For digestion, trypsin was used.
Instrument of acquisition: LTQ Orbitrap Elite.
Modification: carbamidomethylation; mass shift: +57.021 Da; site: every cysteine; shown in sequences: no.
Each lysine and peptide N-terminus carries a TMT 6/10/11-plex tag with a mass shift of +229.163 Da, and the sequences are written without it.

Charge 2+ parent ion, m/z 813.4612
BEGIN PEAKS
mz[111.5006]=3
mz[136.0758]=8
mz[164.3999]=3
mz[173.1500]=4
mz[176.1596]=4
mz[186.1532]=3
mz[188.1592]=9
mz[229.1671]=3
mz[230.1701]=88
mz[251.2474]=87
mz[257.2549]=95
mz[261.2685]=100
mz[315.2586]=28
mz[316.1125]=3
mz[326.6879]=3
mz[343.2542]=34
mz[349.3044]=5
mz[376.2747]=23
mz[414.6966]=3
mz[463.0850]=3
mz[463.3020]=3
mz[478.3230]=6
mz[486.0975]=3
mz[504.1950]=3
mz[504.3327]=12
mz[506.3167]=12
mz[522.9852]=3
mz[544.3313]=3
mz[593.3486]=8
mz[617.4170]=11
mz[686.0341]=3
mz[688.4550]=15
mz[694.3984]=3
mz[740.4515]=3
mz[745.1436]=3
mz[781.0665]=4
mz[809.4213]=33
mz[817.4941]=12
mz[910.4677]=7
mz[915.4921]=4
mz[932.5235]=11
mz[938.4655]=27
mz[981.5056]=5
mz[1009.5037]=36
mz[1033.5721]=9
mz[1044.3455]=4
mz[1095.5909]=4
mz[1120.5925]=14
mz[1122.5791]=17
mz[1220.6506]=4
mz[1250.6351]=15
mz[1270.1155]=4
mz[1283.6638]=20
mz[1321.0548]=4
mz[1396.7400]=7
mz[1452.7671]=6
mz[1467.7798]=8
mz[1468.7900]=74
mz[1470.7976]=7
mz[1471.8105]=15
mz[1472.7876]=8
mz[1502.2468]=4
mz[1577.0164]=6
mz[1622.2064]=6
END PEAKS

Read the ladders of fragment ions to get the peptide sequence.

The precursor at m/z 813.4612 with charge 2+ has a neutral mass of 1624.908 Da.

y-ion series, C-terminus onward, starting at 19.018 (water plus a proton):
y1 376.2747: +357.2569 = K(+229.16)
y2 504.3327: +128.0580 = Q
y3 617.4170: +113.0843 = L/I
y4 688.4550: +71.0380 = A
y5 817.4941: +129.0391 = E
y6 932.5235: +115.0294 = D
y7 1033.5721: +101.0486 = T
y8 1120.5925: +87.0204 = S
y9 1283.6638: +163.0713 = Y
Last y ion to whole peptide (MH+): 342.25 = L/I with the terminal +229.16

b-ion ladder, read starting at the N-terminus, from a single proton (1.007):
b1 343.2542: +342.2469 = L/I with the terminal +229.16
b2 506.3167: +163.0625 = Y
b3 593.3486: +87.0319 = S
b4 694.3984: +101.0498 = T
b5 809.4213: +115.0229 = D
b6 938.4655: +129.0442 = E
b7 1009.5037: +71.0382 = A
b8 1122.5791: +113.0754 = L/I
b9 1250.6351: +128.0560 = Q
(MH+ - H2O) less the final b ion: 357.27 = K(+229.16)

Sequence matched: LYSTDEALQK (theoretical mass 1624.908 Da). Caveat: nothing in these steps tells L from I.

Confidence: 99%
Fragment matches:
immonium Y 136.0758
tag ion 230.1701
a1 315.2586
internal-DEA 316.1125
b1 343.2542
y1 376.2747
a2 478.3230
y2 504.3327
b2 506.3167
b3 593.3486
y3 617.4170
y4 688.4550
b4 694.3984
b5 809.4213
y5 817.4941
a6 910.4677
y6-17 915.4921
y6 932.5235
b6 938.4655
a7 981.5056
b7 1009.5037
y7 1033.5721
y8 1120.5925
b8 1122.5791
b9 1250.6351
y9 1283.6638